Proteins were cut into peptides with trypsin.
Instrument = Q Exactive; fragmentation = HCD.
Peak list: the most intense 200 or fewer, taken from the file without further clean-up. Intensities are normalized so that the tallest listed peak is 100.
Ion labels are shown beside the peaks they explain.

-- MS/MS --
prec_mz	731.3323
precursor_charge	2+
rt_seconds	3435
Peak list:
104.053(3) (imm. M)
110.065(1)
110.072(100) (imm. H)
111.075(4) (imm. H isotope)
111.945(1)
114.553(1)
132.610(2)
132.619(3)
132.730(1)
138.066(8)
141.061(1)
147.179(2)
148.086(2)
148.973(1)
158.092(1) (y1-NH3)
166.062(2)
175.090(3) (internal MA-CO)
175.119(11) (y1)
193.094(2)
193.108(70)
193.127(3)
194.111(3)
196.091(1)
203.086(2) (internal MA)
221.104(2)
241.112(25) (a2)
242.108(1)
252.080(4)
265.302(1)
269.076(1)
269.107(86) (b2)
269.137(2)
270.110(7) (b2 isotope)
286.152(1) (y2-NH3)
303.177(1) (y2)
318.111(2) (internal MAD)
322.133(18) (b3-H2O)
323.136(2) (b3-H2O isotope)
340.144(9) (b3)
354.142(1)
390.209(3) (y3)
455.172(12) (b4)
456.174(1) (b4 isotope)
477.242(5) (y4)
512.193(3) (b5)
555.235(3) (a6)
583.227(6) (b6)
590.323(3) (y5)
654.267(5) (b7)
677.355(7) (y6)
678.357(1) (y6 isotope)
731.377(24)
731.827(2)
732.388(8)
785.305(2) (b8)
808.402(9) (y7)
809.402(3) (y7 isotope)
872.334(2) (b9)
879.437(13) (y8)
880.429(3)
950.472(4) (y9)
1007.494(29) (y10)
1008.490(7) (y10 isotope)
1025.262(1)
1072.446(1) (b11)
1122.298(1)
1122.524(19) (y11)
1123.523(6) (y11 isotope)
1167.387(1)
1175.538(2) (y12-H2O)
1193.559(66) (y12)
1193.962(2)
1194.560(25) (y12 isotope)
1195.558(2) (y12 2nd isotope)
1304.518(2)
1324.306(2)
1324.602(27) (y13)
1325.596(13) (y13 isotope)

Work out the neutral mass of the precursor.
1460.650 Da; that is (m/z − 1.00728) times 2.

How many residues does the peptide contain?
The peptide has 14 residues.

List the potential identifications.
HMADGAAMSLSSQR [99%]

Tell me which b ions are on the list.
b2, b3, b4, b5, b6, b7, b8, b9 and b11.

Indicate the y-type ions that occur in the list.
y1, y2, y3, y4, y5, y6, y7, y8, y9, y10, y11, y12 and y13.